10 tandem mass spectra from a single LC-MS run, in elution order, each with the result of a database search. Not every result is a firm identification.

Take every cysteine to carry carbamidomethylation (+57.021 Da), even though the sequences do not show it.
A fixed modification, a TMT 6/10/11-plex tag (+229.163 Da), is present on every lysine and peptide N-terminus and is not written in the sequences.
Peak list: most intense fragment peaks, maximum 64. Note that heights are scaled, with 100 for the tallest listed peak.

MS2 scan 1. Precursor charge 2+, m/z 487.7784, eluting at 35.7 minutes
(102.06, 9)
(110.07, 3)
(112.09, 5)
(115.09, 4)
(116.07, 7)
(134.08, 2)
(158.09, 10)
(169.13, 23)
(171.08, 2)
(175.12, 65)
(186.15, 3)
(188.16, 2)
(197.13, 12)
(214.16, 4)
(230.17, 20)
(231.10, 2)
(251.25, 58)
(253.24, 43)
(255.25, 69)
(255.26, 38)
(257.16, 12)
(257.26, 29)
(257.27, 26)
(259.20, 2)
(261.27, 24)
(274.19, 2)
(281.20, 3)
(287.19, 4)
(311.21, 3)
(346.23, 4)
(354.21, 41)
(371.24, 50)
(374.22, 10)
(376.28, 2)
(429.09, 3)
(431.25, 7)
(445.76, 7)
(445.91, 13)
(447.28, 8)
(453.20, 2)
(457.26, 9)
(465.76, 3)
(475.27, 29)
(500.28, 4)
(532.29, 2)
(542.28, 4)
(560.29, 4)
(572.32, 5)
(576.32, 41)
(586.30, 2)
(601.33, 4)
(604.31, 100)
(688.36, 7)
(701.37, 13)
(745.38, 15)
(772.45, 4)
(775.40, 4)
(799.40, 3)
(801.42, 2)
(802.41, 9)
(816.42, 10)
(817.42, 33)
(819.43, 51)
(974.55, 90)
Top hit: GSTEPVR (highly likely, 95%)
Precursor error: +2.8 ppm; Observed mass: 973.542 Da
Fragment assignments: 604.31 -> b4 | 974.55 -> p | 175.12 -> y1 | 371.24 -> y3 | 354.21 -> y3-NH3 | 576.32 -> a4 | 475.27 -> b3 | 230.17 -> cleaved tag | 701.37 -> b5 | 257.16 -> y2-NH3 | 374.22 -> b2 | 158.09 -> y1-NH3 | 457.26 -> b3-H2O | 102.06 -> E immonium | 447.28 -> a3 | 688.36 -> y6 | 112.09 -> R-NH3 immonium | 287.19 -> b1 | 500.28 -> y4 | 346.23 -> a2 | 601.33 -> y5 | 586.30 -> b4-H2O | 259.20 -> a1 | 274.19 -> y2

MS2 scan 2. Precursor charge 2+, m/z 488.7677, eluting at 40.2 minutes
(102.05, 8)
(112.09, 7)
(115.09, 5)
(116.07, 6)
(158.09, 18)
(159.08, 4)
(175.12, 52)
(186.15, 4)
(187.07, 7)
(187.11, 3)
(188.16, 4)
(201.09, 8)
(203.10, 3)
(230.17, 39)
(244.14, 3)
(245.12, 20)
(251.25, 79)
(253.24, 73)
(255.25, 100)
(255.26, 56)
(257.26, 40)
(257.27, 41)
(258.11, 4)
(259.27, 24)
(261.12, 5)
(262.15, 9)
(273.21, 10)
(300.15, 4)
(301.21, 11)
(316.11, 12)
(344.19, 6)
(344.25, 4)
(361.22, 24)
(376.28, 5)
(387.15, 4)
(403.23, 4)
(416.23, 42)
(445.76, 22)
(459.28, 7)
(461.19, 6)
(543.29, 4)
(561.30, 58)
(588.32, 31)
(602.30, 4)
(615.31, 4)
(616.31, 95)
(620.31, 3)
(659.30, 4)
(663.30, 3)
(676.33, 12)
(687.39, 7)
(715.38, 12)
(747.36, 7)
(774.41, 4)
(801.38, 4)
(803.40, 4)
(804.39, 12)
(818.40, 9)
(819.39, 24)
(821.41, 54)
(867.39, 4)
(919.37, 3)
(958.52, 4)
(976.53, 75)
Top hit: ADAEVSR (about even, 60%)
Observed mass: 975.521 Da
Fragment assignments: 616.31 -> b4 | 976.53 -> p | 561.30 -> y5 | 175.12 -> y1 | 416.23 -> b2 | 230.17 -> cleaved tag | 588.32 -> a4 | 361.22 -> y3 | 245.12 -> y2-NH3 | 158.09 -> y1-NH3 | 715.38 -> b5 | 316.11 -> int DAE | 676.33 -> y6 | 301.21 -> b1 | 273.21 -> a1 | 262.15 -> y2 | 102.05 -> E immonium | 687.39 -> a5 | 112.09 -> R-NH3 immonium | 459.28 -> a3 | 344.19 -> y3-NH3 | 659.30 -> y6-NH3 | 300.15 -> int AEV | 543.29 -> y5-H2O | 244.14 -> y2-H2O

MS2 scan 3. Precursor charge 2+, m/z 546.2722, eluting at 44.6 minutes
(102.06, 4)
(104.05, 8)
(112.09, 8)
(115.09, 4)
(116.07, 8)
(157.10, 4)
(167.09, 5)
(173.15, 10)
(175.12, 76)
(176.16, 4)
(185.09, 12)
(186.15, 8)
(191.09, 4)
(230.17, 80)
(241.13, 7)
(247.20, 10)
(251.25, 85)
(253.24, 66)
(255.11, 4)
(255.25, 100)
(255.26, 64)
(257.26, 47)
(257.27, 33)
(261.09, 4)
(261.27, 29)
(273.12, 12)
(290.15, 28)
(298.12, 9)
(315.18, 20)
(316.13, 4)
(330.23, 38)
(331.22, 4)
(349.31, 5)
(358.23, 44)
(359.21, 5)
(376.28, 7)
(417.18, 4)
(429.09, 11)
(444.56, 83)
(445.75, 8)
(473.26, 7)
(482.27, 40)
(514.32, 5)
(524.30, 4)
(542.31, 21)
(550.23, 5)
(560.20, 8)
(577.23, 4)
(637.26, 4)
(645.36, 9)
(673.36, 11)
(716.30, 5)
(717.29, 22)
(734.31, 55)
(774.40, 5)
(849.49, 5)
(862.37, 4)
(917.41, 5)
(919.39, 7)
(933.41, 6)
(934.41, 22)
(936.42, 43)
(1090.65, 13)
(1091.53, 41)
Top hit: QPSMEDR (highly likely, 95%)
Precursor error: +1.7 ppm; Observed mass: 1090.530 Da
Fragment assignments: 230.17 -> cleaved tag | 175.12 -> y1 | 734.31 -> y6 | 358.23 -> b1 | 1091.53 -> p | 330.23 -> a1 | 290.15 -> y2 | 717.29 -> y6-NH3 | 542.31 -> b3 | 273.12 -> y2-NH3 | 673.36 -> b4 | 298.12 -> int PSM-H2O | 645.36 -> a4 | 112.09 -> R-NH3 immonium | 560.20 -> int PSMED | 104.05 -> M immonium | 514.32 -> a3 | 716.30 -> y6-H2O | 550.23 -> y4 | 316.13 -> int PSM | 102.06 -> E immonium | 637.26 -> y5 | 524.30 -> b3-H2O

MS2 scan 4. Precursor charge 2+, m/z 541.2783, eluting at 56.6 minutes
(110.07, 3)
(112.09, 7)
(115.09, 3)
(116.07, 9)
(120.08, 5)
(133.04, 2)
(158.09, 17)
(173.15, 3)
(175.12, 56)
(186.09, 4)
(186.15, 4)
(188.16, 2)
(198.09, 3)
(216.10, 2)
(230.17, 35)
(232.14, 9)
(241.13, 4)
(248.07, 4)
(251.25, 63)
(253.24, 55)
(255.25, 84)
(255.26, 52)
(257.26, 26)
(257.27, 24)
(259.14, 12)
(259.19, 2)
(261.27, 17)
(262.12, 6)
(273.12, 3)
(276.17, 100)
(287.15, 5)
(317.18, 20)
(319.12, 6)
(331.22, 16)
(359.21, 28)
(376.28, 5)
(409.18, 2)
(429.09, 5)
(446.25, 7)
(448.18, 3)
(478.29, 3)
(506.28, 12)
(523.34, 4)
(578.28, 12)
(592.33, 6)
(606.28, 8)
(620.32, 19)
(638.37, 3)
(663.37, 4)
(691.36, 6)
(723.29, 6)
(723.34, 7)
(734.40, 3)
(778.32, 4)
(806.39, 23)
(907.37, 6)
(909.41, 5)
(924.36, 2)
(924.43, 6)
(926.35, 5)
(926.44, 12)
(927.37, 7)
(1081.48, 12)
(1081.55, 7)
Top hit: EFNADTR (more likely than not, 80%)
Observed mass: 1080.542 Da
Fragment assignments: 276.17 -> y2 | 175.12 -> y1 | 230.17 -> cleaved tag | 359.21 -> b1 | 806.39 -> b5 | 620.32 -> b3 | 158.09 -> y1-NH3 | 331.22 -> a1 | 506.28 -> b2 | 259.14 -> y2-NH3 | 1081.55 -> p | 112.09 -> R-NH3 immonium | 723.34 -> y6 | 592.33 -> a3 | 691.36 -> b4 | 120.08 -> F immonium | 663.37 -> a4 | 478.29 -> a2 | 448.18 -> int FNAD

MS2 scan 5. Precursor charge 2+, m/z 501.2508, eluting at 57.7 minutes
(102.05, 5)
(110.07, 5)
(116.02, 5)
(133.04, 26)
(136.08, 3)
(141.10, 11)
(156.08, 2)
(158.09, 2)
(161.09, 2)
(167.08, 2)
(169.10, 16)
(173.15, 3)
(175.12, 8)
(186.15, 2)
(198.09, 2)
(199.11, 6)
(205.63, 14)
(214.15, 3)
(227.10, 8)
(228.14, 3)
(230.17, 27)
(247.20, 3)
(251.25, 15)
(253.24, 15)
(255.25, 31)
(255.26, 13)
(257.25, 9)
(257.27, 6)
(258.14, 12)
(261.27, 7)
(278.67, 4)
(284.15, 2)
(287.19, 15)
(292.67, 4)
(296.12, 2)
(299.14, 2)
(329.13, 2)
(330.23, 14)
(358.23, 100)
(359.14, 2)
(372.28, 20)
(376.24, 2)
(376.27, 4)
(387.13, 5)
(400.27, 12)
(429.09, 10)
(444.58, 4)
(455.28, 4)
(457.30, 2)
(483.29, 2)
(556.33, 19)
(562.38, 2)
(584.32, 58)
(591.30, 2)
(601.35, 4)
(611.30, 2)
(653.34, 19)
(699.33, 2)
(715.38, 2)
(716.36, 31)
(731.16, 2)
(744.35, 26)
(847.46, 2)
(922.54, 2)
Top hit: unassigned
Observed mass: 1000.487 Da

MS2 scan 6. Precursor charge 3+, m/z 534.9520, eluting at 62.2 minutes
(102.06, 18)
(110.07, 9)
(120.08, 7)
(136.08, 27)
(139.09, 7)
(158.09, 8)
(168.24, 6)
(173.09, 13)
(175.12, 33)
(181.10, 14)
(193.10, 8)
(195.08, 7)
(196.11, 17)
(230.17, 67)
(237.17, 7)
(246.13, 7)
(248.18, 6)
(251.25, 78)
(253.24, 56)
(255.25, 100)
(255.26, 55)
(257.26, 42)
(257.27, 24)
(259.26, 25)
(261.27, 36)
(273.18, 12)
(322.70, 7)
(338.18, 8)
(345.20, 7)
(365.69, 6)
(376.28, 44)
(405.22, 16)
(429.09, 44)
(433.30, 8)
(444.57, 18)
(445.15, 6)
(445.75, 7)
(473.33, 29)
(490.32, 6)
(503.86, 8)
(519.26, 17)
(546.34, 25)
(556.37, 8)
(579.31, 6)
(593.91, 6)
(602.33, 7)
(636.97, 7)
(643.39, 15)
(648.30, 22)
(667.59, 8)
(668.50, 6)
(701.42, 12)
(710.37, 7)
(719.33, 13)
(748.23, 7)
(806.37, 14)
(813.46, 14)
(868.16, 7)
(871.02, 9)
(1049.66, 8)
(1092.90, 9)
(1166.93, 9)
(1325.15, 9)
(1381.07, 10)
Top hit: no peptide assigned
Observed mass: 1601.834 Da

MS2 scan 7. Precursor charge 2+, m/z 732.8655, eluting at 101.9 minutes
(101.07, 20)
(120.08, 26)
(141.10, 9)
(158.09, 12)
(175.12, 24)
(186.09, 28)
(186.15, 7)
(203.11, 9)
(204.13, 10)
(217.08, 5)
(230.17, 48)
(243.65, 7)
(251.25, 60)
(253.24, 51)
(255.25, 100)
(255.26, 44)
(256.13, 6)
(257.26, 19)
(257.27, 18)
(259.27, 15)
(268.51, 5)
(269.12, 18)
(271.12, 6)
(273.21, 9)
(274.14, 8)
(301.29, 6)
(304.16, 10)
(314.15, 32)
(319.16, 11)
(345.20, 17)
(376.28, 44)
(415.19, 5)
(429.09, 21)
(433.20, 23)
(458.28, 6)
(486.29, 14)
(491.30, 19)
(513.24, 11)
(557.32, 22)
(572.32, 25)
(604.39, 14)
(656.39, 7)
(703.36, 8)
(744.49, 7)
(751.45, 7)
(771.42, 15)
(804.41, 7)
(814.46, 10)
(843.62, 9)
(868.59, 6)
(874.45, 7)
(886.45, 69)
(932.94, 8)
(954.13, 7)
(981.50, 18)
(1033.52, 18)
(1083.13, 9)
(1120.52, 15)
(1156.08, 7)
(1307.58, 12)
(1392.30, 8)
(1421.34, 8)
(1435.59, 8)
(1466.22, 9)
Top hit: DLNMTLDEER (highly likely, 90%)
Precursor error: +2.4 ppm; Observed mass: 1463.716 Da
Fragment assignments: 230.17 -> cleaved tag | 572.32 -> b3 | 175.12 -> y1 | 433.20 -> y3 | 345.20 -> b1 | 1120.52 -> y9 | 158.09 -> y1-NH3 | 304.16 -> y2 | 703.36 -> b4 | 804.41 -> b5 | 458.28 -> b2 | 415.19 -> y3-H2O

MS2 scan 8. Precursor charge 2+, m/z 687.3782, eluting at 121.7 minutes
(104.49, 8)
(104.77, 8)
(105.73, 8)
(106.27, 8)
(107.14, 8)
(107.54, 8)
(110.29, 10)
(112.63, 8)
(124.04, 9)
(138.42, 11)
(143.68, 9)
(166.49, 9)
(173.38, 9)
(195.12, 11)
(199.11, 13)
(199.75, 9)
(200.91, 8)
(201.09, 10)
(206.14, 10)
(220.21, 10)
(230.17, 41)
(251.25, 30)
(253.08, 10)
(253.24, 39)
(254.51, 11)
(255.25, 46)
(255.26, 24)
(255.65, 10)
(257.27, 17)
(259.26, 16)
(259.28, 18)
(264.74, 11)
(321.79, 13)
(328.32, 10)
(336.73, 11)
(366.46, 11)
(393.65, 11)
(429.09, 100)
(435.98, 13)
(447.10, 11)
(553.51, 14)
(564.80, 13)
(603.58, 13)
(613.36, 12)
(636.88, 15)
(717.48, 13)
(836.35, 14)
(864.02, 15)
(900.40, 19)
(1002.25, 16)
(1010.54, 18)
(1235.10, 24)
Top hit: no peptide assigned
Observed mass: 1372.742 Da

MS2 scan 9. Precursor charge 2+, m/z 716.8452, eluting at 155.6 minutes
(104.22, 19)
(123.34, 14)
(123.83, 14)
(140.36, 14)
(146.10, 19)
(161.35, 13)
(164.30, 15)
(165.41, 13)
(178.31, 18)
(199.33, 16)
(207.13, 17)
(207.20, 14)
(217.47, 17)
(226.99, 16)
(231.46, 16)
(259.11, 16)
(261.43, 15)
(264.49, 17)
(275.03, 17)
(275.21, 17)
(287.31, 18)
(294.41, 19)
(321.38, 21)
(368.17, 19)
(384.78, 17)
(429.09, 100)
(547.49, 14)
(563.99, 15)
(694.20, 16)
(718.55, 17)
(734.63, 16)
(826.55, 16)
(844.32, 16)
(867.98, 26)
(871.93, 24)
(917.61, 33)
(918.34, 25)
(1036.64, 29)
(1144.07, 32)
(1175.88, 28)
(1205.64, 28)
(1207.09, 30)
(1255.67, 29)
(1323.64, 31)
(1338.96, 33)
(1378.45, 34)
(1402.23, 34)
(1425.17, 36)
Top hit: unassigned
Observed mass: 1431.676 Da

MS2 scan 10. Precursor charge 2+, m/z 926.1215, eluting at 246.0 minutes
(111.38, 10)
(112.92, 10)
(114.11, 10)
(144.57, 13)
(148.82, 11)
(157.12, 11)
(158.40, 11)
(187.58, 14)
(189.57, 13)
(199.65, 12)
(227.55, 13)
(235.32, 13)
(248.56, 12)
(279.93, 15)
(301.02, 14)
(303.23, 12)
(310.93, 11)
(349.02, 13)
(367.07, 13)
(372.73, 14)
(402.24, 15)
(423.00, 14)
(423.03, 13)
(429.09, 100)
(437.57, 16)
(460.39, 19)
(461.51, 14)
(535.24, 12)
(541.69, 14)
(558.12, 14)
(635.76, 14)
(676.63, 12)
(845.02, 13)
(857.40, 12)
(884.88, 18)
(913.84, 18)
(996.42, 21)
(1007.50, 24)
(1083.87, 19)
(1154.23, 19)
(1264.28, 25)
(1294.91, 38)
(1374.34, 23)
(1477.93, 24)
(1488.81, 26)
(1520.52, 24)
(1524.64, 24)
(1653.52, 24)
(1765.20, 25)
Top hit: unassigned
Observed mass: 1850.228 Da

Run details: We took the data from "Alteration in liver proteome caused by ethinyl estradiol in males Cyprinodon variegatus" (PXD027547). Organism of origin: Cyprinodon variegatus. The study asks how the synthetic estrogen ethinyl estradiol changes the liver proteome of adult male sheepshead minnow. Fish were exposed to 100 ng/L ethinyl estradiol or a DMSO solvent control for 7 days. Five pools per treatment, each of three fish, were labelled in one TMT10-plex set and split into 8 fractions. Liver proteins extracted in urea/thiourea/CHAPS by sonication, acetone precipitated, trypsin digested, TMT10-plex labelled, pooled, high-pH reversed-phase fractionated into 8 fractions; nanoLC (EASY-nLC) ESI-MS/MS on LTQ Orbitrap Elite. Sample details: run type: fraction series; material: liver; sex: male; TMT mix: 5 ethinyl estradiol 100 ng/L pools and 5 solvent control (DMSO) pools; time: 7 days exposure. The peptides result from digestion with trypsin. Mass spectrometer used: LTQ Orbitrap Elite.